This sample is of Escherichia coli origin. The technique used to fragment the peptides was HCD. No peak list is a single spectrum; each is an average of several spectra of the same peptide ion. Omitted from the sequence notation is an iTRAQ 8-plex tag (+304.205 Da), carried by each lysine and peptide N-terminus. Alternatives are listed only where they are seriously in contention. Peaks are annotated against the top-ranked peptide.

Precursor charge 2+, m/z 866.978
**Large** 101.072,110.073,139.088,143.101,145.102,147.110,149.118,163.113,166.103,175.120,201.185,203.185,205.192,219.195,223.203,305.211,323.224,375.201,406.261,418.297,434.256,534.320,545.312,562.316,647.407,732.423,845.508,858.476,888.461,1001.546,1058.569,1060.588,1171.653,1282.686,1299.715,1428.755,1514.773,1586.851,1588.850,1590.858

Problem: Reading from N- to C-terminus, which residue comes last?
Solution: Arginine, written R.

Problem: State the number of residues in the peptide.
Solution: A total of 13 residues.

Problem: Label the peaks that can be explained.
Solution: 101.072 = imm Q, 175.120 = y(1), 305.211 = whole tag, 375.201 = y(3), 406.261 = a(1), 434.256 = b(1), 534.320 = a(2), 545.312 = y(5), 562.316 = b(2), 647.407 = a(3), 732.423 = b(4), 845.508 = b(5), 858.476 = parent-NH3^2+, 888.461 = y(8), 1001.546 = y(9), 1058.569 = y(10), 1060.588 = b(7), 1171.653 = y(11), 1282.686 = y(12)-NH3, 1299.715 = y(12)

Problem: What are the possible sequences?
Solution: EQLGLSQQAVAER - 0.99

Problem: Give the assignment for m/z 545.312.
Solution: The peak at m/z 545.312 is assigned to y(5), which represents the last 5 residues (AVAER), charge 1+.

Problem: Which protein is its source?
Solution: Cytoskeleton protein RodZ (rodZ, P27434), residues 24 to 36.